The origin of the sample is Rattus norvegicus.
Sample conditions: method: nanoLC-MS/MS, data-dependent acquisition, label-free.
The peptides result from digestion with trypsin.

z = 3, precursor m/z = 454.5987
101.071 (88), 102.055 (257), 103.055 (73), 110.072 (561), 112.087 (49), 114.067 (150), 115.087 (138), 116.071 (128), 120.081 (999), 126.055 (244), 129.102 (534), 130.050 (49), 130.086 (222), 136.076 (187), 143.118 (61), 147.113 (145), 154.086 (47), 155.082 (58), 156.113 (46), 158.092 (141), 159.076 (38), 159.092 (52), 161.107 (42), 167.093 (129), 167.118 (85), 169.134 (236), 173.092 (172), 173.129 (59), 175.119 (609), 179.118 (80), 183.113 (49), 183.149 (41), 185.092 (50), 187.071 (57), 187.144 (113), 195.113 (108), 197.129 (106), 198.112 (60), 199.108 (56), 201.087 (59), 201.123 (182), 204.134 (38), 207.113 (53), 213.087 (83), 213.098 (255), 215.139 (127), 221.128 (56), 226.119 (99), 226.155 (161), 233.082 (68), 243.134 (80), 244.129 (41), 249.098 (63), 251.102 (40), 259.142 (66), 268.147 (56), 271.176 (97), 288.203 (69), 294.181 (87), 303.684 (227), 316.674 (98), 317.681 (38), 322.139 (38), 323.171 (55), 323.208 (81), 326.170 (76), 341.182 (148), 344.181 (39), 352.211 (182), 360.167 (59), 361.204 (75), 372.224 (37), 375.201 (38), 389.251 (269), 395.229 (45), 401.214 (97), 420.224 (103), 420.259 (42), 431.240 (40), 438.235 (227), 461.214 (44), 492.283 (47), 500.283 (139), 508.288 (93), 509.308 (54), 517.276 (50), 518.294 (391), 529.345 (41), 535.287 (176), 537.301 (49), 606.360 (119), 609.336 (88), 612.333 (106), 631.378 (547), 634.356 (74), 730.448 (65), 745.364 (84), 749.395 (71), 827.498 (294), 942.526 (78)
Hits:
- PPPKDPVIETIR - 0.99
Molecular formula: C62H104N16O18 | Bonds covered: 9 of 11 | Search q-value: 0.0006 | Measured neutral mass: 1360.774 Da | Residues whose order the peaks leave open: P3-K4
Assignments: 102.055 -> immonium E, 112.087 -> immonium R-NH3, 158.092 -> y1-NH3, 167.118 -> a2, 175.119 -> y1, 195.113 -> b2, 259.142 -> b5-H2O++, 268.147 -> b5++, 271.176 -> y2-NH3, 288.203 -> y2, 316.674 -> b6++, 323.208 -> internal-PPK, 326.170 -> internal-IET-H2O, 341.182 -> internal-PKD, 344.181 -> internal-IET, 372.224 -> y3-NH3, 389.251 -> y3, 420.259 -> b4, 438.235 -> internal-PPKD, 500.283 -> y4-H2O, 517.276 -> b5-H2O, 518.294 -> y4, 535.287 -> b5, 537.301 -> internal-PKDPV, 631.378 -> y5, 634.356 -> internal-PPKDPV, 730.448 -> y6, 827.498 -> y7, 942.526 -> y8